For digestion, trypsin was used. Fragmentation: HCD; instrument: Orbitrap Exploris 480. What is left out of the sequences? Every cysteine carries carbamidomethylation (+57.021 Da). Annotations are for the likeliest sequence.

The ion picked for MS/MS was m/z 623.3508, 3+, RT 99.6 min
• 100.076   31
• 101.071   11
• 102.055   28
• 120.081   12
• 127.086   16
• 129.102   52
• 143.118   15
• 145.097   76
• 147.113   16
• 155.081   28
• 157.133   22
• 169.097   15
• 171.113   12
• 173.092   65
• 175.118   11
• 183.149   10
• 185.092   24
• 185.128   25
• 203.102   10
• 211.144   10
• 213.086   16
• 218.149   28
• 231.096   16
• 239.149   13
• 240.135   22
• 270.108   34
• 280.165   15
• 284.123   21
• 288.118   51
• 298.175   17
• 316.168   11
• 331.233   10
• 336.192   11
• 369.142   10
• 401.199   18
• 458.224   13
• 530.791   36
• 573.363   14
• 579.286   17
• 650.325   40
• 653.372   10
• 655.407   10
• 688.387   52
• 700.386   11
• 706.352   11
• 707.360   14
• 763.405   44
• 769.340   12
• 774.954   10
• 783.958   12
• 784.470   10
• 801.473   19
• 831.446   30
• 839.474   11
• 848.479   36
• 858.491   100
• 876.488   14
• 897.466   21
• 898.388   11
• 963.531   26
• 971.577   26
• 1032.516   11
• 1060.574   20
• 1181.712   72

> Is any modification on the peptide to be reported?
None to report.

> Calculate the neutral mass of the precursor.
The calculation (m/z − 1.00728) × 3 returns 1867.031 Da.

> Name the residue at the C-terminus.
Lysine (K).

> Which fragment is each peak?
immonium Q = 101.07; immonium E = 102.06; y1-18 = 129.10; internal-LG-28 = 143.12; a2 = 145.10; y1 = 147.11; b2-18 = 155.08; internal-LG = 171.11; b2 = 173.09; internal-PL-28 = 183.15; internal-TE-28 = 203.10; internal-PL = 211.14; internal-TE-18 = 213.09; y2 = 218.15; internal-TE = 231.10; b3-18 = 284.12; y3 = 331.23; y5 = 573.36; y12^2 = 655.41; y6 = 688.39; y14-18^2 = 774.95; y14^2 = 783.96; y7 = 801.47; y15-18^2 = 839.47; y15^2 = 848.48; y8 = 858.49; b8 = 897.47; y9 = 971.58; y11 = 1181.71

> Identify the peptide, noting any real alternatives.
ATEEQKPLLGLDELIAK [confident, 99%]
Probable second peptide in the scan: IAPSILAADFAR (2+, m/z 622.85): y1 = 175.12; b2 = 185.13; y5 = 579.29; y6 = 650.33; y7 = 763.41; y8 = 876.49; y9 = 963.53; y10 = 1060.57